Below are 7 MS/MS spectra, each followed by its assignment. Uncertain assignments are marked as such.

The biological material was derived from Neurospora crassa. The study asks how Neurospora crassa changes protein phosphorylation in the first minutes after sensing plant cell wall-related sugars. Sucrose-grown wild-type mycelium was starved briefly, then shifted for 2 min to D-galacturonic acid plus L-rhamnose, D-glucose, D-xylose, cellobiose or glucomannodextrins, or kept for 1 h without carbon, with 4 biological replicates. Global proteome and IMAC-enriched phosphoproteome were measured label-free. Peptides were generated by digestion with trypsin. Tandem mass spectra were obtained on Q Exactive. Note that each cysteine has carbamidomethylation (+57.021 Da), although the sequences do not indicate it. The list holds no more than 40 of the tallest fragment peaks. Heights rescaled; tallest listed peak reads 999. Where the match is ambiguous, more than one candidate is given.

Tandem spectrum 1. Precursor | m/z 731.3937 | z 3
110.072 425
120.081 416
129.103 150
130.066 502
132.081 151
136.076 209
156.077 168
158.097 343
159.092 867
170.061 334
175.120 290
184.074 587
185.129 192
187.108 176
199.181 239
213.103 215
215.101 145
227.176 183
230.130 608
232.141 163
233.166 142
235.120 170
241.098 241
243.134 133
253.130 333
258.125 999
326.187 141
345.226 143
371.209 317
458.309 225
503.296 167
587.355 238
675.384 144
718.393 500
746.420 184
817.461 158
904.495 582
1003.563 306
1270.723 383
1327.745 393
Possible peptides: {"WALLAGDHGPGLVSVMELLGR at M+1": "almost certain, 99%"}
Modified residues: none
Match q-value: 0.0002
Protein's organism: Neurospora crassa
Explained peaks:
110.072 425 imm H
120.081 416 unknown
129.103 150 unknown
130.066 502 unknown
132.081 151 unknown
136.076 209 unknown
156.077 168 unknown
158.097 343 unknown
159.092 867 imm W
170.061 334 unknown
175.120 290 y1+
184.074 587 unknown
185.129 192 internal AL
187.108 176 internal VS
199.181 239 internal LL-CO
213.103 215 unknown
215.101 145 unknown
227.176 183 internal LL
230.130 608 a2+
232.141 163 y2+
233.166 142 unknown
235.120 170 unknown
241.098 241 unknown
243.134 133 internal EL
253.130 333 unknown
258.125 999 b2+
326.187 141 unknown
345.226 143 y3+
371.209 317 b3+
458.309 225 y4+
503.296 167 unknown
587.355 238 y5+
675.384 144 unknown
718.393 500 y6+
746.420 184 unknown
817.461 158 y7+
904.495 582 y8+
1003.563 306 y9+
1270.723 383 y12+
1327.745 393 y13+

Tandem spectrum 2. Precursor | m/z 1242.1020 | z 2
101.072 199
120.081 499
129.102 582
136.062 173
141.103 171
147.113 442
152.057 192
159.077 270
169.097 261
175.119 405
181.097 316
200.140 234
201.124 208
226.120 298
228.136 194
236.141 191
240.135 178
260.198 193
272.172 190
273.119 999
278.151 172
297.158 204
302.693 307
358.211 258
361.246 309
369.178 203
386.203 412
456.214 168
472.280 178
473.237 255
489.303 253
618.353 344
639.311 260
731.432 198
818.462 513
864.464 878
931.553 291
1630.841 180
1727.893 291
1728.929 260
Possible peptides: {"SANLSTT[Phospho]PPTGSEEVLSLEQTIK at M+1": "highly likely, 85%", "SANLST[Phospho]TPPTGSEEVLSLEQTIK at M+1": "less likely, 10%"}
Same sequence; the site is what is uncertain.
Modified residues: phosphorylation on T7
Protein's organism: Neurospora crassa
Explained peaks for the leading candidate:
101.072 199 imm Q
120.081 499 unknown
129.102 582 y1-H2O+
136.062 173 unknown
141.103 171 unknown
147.113 442 y1+
152.057 192 unknown
159.077 270 b2+
169.097 261 unknown
175.119 405 unknown
181.097 316 unknown
200.140 234 internal NL-CO
201.124 208 internal LS
226.120 298 unknown
228.136 194 internal NL
236.141 191 unknown
240.135 178 unknown
260.198 193 y2+
272.172 190 unknown
273.119 999 b3+
278.151 172 unknown
297.158 204 unknown
302.693 307 unknown
358.211 258 a4+
361.246 309 y3+
369.178 203 b4-NH3+
386.203 412 b4+
456.214 168 b5-NH3+
472.280 178 y4-NH3+
473.237 255 b5+
489.303 253 y4+
618.353 344 y5+
639.311 260 unknown
731.432 198 y6+
818.462 513 y7+
864.464 878 y16++
931.553 291 y8+
1630.841 180 y15+
1727.893 291 y16+
1728.929 260 unknown

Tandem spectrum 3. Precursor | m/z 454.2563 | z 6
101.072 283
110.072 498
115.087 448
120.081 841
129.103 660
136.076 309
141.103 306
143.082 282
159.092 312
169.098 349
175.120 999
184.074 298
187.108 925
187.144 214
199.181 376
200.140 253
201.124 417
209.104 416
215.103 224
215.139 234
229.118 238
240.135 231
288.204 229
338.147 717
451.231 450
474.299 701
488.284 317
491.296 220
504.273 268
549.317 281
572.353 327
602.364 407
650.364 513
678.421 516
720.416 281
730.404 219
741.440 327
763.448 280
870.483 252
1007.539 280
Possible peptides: {"AHELIGVNQAPAALTLLHEHITSKR at M+1": "highly likely, 85%"}
Modified residues: none
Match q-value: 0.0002
Protein's organism: Neurospora crassa
Explained peaks:
101.072 283 imm Q
110.072 498 imm H
115.087 448 unknown
120.081 841 unknown
129.103 660 unknown
136.076 309 unknown
141.103 306 unknown
143.082 282 unknown
159.092 312 unknown
169.098 349 unknown
175.120 999 y1+
184.074 298 unknown
187.108 925 unknown
187.144 214 unknown
199.181 376 unknown
200.140 253 unknown
201.124 417 unknown
209.104 416 b2+
215.103 224 unknown
215.139 234 unknown
229.118 238 unknown
240.135 231 internal APA
288.204 229 unknown
338.147 717 b3+
451.231 450 b4+
474.299 701 unknown
488.284 317 unknown
491.296 220 y4+
504.273 268 y8++
549.317 281 unknown
572.353 327 unknown
602.364 407 unknown
650.364 513 unknown
678.421 516 unknown
720.416 281 unknown
730.404 219 unknown
741.440 327 y6+
763.448 280 unknown
870.483 252 y7+
1007.539 280 y8+

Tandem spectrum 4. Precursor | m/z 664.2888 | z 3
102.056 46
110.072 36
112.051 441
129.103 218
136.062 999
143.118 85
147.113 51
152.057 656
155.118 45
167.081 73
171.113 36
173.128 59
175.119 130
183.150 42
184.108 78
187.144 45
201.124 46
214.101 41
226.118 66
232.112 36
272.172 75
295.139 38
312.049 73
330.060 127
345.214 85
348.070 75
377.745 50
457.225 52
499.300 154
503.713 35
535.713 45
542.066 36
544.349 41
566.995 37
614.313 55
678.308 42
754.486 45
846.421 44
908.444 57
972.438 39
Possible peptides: {"AVKDES[Phospho]S[Phospho]DDEPLAKPTK at M+1": "more likely than not, 65%"}
Explained peaks:
102.056 46 imm E
110.072 36 unknown
112.051 441 unknown
129.103 218 y1-H2O+
136.062 999 unknown
143.118 85 a2+
147.113 51 y1+
152.057 656 unknown
155.118 45 unknown
167.081 73 unknown
171.113 36 b2+
173.128 59 unknown
175.119 130 unknown
183.150 42 unknown
184.108 78 unknown
187.144 45 unknown
201.124 46 unknown
214.101 41 unknown
226.118 66 unknown
232.112 36 unknown
272.172 75 unknown
295.139 38 unknown
312.049 73 unknown
330.060 127 unknown
345.214 85 y3+
348.070 75 unknown
377.745 50 y7++
457.225 52 unknown
499.300 154 unknown
503.713 35 unknown
535.713 45 unknown
542.066 36 unknown
544.349 41 y5+
566.995 37 unknown
614.313 55 unknown
678.308 42 unknown
754.486 45 y7+
846.421 44 unknown
908.444 57 unknown
972.438 39 unknown

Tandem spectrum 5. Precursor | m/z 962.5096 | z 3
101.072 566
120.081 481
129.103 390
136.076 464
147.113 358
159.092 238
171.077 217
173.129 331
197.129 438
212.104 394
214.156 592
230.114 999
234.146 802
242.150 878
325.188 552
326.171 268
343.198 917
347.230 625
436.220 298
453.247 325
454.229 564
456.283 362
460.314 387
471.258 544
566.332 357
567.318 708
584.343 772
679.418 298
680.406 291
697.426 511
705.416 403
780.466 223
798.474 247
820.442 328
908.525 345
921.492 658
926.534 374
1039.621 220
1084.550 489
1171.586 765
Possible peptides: {"QLTQILTQLQTSASSLSYTDSSALLSK at M+1": "highly likely, 95%"}
Modified residues: none
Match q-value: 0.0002
Protein's organism: Neurospora crassa
Explained peaks:
101.072 566 a1+
120.081 481 unknown
129.103 390 y1-H2O+
136.076 464 imm Y
147.113 358 y1+
159.092 238 unknown
171.077 217 unknown
173.129 331 unknown
197.129 438 unknown
212.104 394 internal TQ-H2O
214.156 592 a2+
230.114 999 internal TQ
234.146 802 y2+
242.150 878 b2+
325.188 552 b3-H2O+
326.171 268 b3-NH3+
343.198 917 b3+
347.230 625 y3+
436.220 298 unknown
453.247 325 b4-H2O+
454.229 564 b4-NH3+
456.283 362 internal LTQI
460.314 387 y4+
471.258 544 b4+
566.332 357 b5-H2O+
567.318 708 b5-NH3+
584.343 772 b5+
679.418 298 b6-H2O+
680.406 291 b6-NH3+
697.426 511 b6+
705.416 403 y7+
780.466 223 b7-H2O+
798.474 247 b7+
820.442 328 y8+
908.525 345 b8-H2O+
921.492 658 y9+
926.534 374 b8+
1039.621 220 b9+
1084.550 489 y10+
1171.586 765 y11+

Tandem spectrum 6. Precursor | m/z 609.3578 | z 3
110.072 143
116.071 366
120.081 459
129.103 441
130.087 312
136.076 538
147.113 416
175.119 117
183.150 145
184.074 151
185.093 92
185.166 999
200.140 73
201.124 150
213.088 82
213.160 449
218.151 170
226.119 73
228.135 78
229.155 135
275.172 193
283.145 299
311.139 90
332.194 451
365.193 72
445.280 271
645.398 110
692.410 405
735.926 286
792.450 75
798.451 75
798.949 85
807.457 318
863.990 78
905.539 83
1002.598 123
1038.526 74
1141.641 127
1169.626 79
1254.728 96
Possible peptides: {"VLE[Methyl]SPQRPFLSILGGAK": "highly likely, 90%"}
Modified residues: methylation on E3
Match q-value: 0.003
Protein's organism: Neurospora crassa
Explained peaks:
110.072 143 unknown
116.071 366 unknown
120.081 459 imm F
129.103 441 y1-H2O+
130.087 312 y1-NH3+
136.076 538 unknown
147.113 416 y1+
175.119 117 unknown
183.150 145 unknown
184.074 151 unknown
185.093 92 internal SP
185.166 999 a2+
200.140 73 y2-H2O+
201.124 150 y2-NH3+
213.088 82 unknown
213.160 449 b2+
218.151 170 y2+
226.119 73 internal PQ
228.135 78 internal LGG
229.155 135 unknown
275.172 193 y3+
283.145 299 unknown
311.139 90 unknown
332.194 451 y4+
365.193 72 unknown
445.280 271 y5+
645.398 110 y7+
692.410 405 y13++
735.926 286 y14++
792.450 75 unknown
798.451 75 y15-H2O++
798.949 85 y15-NH3++
807.457 318 y15++
863.990 78 y16++
905.539 83 y9+
1002.598 123 y10+
1038.526 74 unknown
1141.641 127 unknown
1169.626 79 unknown
1254.728 96 unknown

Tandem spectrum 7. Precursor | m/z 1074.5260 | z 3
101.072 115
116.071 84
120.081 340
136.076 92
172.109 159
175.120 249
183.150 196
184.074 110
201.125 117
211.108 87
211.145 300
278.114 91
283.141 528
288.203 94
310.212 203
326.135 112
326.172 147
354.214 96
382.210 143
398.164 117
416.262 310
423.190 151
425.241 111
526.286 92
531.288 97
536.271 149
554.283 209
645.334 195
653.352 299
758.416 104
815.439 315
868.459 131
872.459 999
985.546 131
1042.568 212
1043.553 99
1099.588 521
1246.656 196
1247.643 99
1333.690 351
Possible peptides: {"EVDPLVYNMSLEDPGQVSFGGIGGLNDQIR at M+2": "more likely than not, 80%", "EVDPLVYN[Deamidated]MSLEDPGQVSFGGIGGLNDQIR at M+1": "less likely, 10%"}
The 1 Da shift has two readings: isotope or deamidation.
Protein's organism: Neurospora crassa
Explained peaks for the leading candidate:
101.072 115 imm Q
116.071 84 unknown
120.081 340 imm F
136.076 92 imm Y
172.109 159 unknown
175.120 249 y1+
183.150 196 internal PL-CO
184.074 110 unknown
201.125 117 a2+
211.108 87 b2-H2O+
211.145 300 internal PL
278.114 91 internal YN
283.141 528 internal PGQ
288.203 94 y2+
310.212 203 internal PLV
326.135 112 b3-H2O+
326.172 147 internal DPL
354.214 96 unknown
382.210 143 internal PGQV
398.164 117 unknown
416.262 310 y3+
423.190 151 b4-H2O+
425.241 111 internal VDPL
526.286 92 a5+
531.288 97 y4+
536.271 149 b5-H2O+
554.283 209 b5+
645.334 195 y5+
653.352 299 b6+
758.416 104 y6+
815.439 315 y7+
868.459 131 unknown
872.459 999 y8+
985.546 131 y9+
1042.568 212 y10+
1043.553 99 unknown
1099.588 521 y11+
1246.656 196 y12+
1247.643 99 unknown
1333.690 351 y13+